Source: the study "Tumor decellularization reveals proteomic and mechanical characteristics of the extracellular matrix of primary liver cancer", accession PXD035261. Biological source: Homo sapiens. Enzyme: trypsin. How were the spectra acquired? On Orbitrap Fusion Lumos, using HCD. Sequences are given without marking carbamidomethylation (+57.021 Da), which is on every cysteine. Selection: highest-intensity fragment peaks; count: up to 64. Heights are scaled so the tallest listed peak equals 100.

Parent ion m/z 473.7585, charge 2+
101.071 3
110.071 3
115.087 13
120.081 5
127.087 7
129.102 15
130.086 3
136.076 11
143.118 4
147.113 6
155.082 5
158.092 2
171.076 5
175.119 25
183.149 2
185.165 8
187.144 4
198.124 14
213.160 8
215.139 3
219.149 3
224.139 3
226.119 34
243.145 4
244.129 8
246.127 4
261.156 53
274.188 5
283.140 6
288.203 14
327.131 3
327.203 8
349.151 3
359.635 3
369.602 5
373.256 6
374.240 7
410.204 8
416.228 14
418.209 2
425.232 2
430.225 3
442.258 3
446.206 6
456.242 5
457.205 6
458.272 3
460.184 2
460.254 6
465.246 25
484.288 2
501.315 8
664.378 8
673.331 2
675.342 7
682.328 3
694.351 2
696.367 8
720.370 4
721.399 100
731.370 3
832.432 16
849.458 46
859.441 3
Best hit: PQGYQVVR
Certainty: high
Chemical formula: C42H67N13O12; Monoisotopic mass: 945.5032 Da; Precursor error: -0.8 ppm; Backbone bonds with an ion: 7 of 7; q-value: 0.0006; Source protein: EGF-containing fibulin-like extracellular matrix protein 1 (EFEMP1, Q12805); Observed mass: 945.502 Da; Peptide ends: one end was not made by the enzyme
Peaks accounted for:
* 175.12 = y1
* 274.19 = y2
* 373.26 = y3
* 501.32 = y4
* 664.38 = y5
* 721.40 = y6
* 849.46 = y7
* 425.23 = y7++
* 226.12 = b2
* 283.14 = b3
* 446.21 = b4
* 673.33 = b6
* 158.09 = y1-NH3
* 484.29 = y4-NH3
* 832.43 = y7-NH3
* 198.12 = a2
* 418.21 = a4
* 465.25 = precursor-NH3++
* 327.20 = internal-QVV
* 349.15 = internal-QGY
* 101.07 = imm(Q)
* 136.08 = imm(Y)